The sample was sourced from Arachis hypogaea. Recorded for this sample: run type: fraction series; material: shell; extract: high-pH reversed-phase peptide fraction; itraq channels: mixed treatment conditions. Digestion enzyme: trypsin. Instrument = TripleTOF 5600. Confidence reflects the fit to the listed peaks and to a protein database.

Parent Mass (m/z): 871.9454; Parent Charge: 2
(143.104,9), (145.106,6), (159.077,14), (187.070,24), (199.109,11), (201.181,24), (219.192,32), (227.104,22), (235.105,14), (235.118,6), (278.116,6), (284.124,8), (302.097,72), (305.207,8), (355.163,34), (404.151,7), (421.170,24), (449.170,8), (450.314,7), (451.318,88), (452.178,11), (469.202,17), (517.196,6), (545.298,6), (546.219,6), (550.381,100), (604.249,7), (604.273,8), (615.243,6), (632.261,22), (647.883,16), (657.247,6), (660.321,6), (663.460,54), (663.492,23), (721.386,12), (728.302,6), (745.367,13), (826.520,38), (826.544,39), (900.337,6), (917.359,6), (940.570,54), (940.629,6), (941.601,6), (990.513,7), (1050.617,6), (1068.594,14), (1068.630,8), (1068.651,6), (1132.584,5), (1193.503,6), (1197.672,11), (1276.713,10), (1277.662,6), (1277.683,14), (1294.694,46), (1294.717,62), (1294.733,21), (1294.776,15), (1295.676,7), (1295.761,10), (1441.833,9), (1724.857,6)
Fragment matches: 451.318 y1+ +K[iTRAQ8plex], 550.381 y2+ +V, 663.460 y3+ +I, 826.544 y4+ +Y, 940.570 y5+ +N, 1068.630 y6+ +Q, 1197.672 y7+ +E, 1294.733 y8+ +P, 721.386 y9++ +F, 187.070 b2+ +GE, 302.097 b3+ +D, 449.170 b4+ +F, 546.219 b5+ +P, 917.359 b8+ +EQN, 1193.503 b10+ +YI, 1276.713 y8-H2O+, 1277.683 y8-NH3+, 657.247 b6-H2O+, 900.337 b8-NH3+, 159.077 a2+, 421.170 a4+, 469.202 int. PEQN, 632.261 int. PEQNY
Interpretation: GEDFPEQNYIVK[iTRAQ8plex]
Confidence: confident, 99%
Precursor error: -3.9 ppm
Backbone bonds with an ion: 10 of 11
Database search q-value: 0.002
Protein match: Formate dehydrogenase, mitochondrial (Ahy_A05g022553, A0A444Z225)
Position in protein: 363-374
Species: Arachis hypogaea
Precursor neutral mass: 1741.876 Da